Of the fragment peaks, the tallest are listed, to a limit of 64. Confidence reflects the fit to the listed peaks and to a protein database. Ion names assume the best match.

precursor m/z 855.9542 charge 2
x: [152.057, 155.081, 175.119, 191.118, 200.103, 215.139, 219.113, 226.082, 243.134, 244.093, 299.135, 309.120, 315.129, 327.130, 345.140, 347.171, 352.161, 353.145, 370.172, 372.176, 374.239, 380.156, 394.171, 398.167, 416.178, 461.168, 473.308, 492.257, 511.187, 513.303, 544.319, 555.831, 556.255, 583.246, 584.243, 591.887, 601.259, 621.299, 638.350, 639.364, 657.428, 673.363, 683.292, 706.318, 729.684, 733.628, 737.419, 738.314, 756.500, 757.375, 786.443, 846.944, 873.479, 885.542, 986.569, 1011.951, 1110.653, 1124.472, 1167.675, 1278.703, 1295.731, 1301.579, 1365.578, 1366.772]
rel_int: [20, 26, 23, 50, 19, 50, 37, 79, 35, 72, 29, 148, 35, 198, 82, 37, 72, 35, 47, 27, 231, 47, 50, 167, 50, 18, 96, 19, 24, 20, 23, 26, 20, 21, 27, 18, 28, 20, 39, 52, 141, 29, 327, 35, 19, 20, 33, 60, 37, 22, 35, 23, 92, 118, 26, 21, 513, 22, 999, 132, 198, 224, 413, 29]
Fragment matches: int. GP (155.081), int. AQ (200.103), b2-H2O (226.082), b2 (244.093), b3-H2O (327.130), b3 (345.140), y4 (374.239), b4-H2O (398.167), b4 (416.178), y5 (473.308), y12^2 (555.831), b6-H2O (583.246), b6 (601.259), y14-H2O^2 (639.364), y7 (657.428), b8-NH3 (738.314), y8 (756.500), p-H2O^2 (846.944), y9 (885.542), y12 (1110.653), y13 (1167.675), y14-NH3 (1278.703), y14 (1295.731), y15 (1366.772)
Call: ENTAQGPGAEVALVGGLK 99%
Share of listed intensity explained: 60%
Bond coverage: 10 of 17
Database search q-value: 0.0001
Protein match: Protein angel homolog 2 (Angel2, Q8K1C0)
Protein positions: 488-505
Protein's organism: Mus musculus
Measured neutral mass: 1709.894 Da

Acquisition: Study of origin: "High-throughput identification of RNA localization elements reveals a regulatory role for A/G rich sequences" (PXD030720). In terms of species, the sample is from Mus musculus. Conditions of this sample: material: RNA pull-down eluate from differentiated neuronal cell lysate; extract: desthiobiotinylated RNA affinity purification. Enzymatic digestion was performed using trypsin. Data acquired on Q Exactive HF. Fragment peaks have been charge-reduced to 1+ wherever their charge could be determined.